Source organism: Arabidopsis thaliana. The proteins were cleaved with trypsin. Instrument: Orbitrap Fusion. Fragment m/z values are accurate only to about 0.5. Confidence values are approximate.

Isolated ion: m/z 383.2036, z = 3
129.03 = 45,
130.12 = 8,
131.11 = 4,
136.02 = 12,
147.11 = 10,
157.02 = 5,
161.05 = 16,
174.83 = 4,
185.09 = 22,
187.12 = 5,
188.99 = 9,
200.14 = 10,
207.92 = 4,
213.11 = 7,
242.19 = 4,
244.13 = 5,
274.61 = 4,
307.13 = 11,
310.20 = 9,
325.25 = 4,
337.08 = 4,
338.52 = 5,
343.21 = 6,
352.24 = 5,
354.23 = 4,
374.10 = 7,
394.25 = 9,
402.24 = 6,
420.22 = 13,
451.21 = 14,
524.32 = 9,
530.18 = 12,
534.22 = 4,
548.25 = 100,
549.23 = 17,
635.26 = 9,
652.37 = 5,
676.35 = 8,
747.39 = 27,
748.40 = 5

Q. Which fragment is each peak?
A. 548.25 y5, 129.03 y1-18, 747.39 y7, 549.23 y5 M+1, 161.05 a2, 451.21 y4, 307.13 y2, 147.11 y1, 188.99 b2, 394.25 y3, 676.35 y6, 374.10 y7^2+, 748.40 y7 M+1, 274.61 y5^2+

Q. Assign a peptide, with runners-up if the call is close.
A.
1) GMVIAKPGSC(cam)K 99%

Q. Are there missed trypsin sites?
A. Missed sites: 0.

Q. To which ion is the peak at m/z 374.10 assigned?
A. m/z 374.10 = y7^2+; the last 7 residues (AKPGSCK), charge 2+.

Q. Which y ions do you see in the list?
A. y1, y2, y3, y4, y5, y6 and y7.

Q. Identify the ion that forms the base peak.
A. Identity of m/z 548.25: y5 - the last 5 residues (PGSCK), charge 1+.